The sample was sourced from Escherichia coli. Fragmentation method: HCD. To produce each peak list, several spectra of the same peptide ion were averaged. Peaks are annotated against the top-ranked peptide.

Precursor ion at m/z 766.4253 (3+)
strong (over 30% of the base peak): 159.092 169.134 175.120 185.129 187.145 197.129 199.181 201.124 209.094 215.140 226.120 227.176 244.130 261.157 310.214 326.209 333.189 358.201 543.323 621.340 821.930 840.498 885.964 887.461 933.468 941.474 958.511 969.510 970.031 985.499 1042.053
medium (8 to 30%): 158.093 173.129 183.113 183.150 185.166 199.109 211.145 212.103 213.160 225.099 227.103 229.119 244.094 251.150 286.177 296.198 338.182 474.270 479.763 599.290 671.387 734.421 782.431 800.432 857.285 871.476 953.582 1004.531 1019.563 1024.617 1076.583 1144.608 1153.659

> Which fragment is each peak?
261.157 is y2 +NK; 474.270 is y4 +NV; 621.340 is y5 +F; 734.421 is y6 +L; 871.476 is y7 +H; 958.511 is y8 +S; 479.763 is y8^2; 1144.608 is y10 +SV; 227.176 is b2 +LI; 840.498 is b8; 953.582 is b9 +L; 1024.617 is b10 +A; 1153.659 is b11 +E; 782.431 is b15^2; 244.130 is y2-NH3; 941.474 is y8-NH3; 821.930 is y15-NH3^2; 199.181 is a2; 286.177 is internal TLA; 338.182 is internal SHL

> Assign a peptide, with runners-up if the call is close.
LIGRPTTTLAESVSHLFNVNK
Probability correct: 0.99
Runners-up: n/a

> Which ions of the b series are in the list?
b2, b8, b9, b10, b11 and b15.

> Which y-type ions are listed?
y2, y4, y5, y6, y7, y8 and y10.

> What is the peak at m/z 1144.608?
The peak at m/z 1144.608 is the ion y10, which here means the last 10 residues (SVSHLFNVNK), charge 1+.